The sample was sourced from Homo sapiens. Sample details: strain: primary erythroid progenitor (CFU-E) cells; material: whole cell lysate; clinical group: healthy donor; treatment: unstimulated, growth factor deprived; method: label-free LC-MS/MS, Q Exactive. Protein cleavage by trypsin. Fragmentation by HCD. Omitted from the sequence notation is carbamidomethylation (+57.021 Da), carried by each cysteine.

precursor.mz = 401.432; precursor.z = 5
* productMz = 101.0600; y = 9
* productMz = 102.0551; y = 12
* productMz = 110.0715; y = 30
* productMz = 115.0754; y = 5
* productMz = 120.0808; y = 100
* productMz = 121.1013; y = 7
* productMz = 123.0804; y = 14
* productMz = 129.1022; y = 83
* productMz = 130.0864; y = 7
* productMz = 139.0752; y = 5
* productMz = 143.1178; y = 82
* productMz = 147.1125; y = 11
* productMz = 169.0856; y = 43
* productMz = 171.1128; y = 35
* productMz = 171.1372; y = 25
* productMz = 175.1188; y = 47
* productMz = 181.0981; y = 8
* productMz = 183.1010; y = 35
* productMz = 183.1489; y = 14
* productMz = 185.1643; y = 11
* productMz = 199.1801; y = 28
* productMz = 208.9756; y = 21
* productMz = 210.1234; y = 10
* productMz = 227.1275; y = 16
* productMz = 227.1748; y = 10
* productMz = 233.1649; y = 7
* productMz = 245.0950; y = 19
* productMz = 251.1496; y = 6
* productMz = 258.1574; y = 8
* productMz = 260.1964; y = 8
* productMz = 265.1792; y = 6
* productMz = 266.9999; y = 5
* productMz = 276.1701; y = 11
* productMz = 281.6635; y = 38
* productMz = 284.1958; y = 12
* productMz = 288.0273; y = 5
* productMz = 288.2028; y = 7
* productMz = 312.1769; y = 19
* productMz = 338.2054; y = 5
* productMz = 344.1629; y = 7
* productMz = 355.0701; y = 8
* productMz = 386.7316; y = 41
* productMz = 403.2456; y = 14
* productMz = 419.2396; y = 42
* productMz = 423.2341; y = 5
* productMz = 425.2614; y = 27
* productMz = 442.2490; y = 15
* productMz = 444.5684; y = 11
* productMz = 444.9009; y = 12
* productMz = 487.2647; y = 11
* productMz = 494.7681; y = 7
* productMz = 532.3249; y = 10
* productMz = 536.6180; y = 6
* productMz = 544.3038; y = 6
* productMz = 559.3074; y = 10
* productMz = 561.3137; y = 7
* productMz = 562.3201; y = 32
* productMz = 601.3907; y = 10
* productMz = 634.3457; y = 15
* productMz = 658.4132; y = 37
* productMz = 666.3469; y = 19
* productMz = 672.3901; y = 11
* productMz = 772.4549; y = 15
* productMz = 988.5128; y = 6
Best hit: AVILFKPM[Oxidation]VSEPIHIHR
Confidence: secure, 99%
Not ruled out: nothing close
Mods: oxidation on M8; Chemical formula: C93H151N25O22S; Theoretical neutral mass: 2002.1186 Da; Share of listed intensity explained: 56%; Cleavages seen: 12 of 16; Protein's organism: Homo sapiens; Precursor neutral mass: 2002.124 Da; Residues the ladder does not order: A1-V2, L4-F5, P7-M8, S10-E11
Interpreted peaks:
- 102.06: E immonium
- 110.07: H immonium
- 120.08: F immonium
- 143.12: a2
- 171.11: b2
- 175.12: y1
- 199.18: int. IL-28
- 227.17: int. IL
- 245.10: int. PM[Oxidation]
- 251.15: int. IH
- 258.16: y6^3
- 276.17: int. FK
- 281.66: y4^2
- 284.20: b3
- 312.18: y2
- 338.21: y5^2
- 344.16: int. PM[Oxidation]V
- 386.73: y6^2
- 425.26: y3
- 442.25: y7-18^2
- 444.57: y11^3
- 444.90: y11^3 iso1
- 487.26: y12^3
- 494.77: y8^2
- 544.30: y9^2
- 562.32: y4
- 634.35: y11-64^2
- 666.35: y11^2
- 772.45: y6